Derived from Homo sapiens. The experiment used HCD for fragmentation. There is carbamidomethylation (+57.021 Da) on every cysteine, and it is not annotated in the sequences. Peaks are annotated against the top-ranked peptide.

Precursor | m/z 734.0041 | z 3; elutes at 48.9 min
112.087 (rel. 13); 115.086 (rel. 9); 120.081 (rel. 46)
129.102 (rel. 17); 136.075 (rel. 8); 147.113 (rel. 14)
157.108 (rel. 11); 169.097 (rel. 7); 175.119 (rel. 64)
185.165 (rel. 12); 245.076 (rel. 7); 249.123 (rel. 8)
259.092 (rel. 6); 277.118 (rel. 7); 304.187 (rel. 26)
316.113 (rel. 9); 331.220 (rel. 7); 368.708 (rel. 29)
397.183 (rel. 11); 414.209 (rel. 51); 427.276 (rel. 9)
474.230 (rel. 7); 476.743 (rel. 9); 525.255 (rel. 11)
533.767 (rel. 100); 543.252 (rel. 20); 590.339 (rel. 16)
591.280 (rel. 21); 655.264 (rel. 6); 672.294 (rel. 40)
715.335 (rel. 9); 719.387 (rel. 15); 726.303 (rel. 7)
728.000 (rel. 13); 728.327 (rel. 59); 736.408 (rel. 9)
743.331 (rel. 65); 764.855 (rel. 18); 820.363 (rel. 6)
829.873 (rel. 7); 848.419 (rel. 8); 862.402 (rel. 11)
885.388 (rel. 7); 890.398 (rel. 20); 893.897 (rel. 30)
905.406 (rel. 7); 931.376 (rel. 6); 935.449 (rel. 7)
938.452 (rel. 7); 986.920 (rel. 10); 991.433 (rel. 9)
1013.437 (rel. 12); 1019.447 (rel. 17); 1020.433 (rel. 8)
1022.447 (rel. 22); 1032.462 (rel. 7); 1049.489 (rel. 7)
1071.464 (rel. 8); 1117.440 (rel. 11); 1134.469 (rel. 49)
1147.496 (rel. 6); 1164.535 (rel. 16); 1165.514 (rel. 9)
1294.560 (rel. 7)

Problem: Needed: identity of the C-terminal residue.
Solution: Arginine, symbol R.

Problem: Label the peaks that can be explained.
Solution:
112.087  R-NH3 immonium
120.081  F immonium
136.075  Y immonium
157.108  y1-H2O
175.119  y1
245.076  int DE
249.123  int FE-CO
259.092  int EE
277.118  int FE
304.187  y4 2+
316.113  int ADE
331.220  y2
368.708  y5 2+
397.183  b4-NH3
414.209  b4
427.276  y3-NH3
476.743  y7 2+
525.255  y8-NH3 2+
533.767  y8 2+
543.252  b5
590.339  y4-NH3
591.280  y9 2+
655.264  b6-NH3
672.294  b6
715.335  a7
719.387  y5-NH3
726.303  b7-NH3
728.000  p-H2O 3+
728.327  p-NH3 3+
736.408  y5
743.331  b7
764.855  y12 2+
820.363  y13-H2O 2+
848.419  y6-NH3
862.402  a8
885.388  y14-NH3 2+
890.398  b8
893.897  y14 2+
935.449  y7-NH3
986.920  y16 2+
1013.437  b17 2+
1019.447  b9
1022.447  y17 2+
1117.440  b10-NH3
1134.469  b10
1164.535  y9-NH3

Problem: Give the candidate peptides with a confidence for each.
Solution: RAADEEAFEDNSEEYIRR
Match probability: 0.99
Next best: none

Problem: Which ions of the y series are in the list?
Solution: y1, y2, y4, y5, y7, y8, y9, y12, y14, y16 and y17.

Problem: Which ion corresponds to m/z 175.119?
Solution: The peak at m/z 175.119 is assigned to y1, which represents the last residue (R), charge 1+.

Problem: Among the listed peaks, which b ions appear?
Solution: b4, b5, b6, b7, b8, b9, b10 and b17.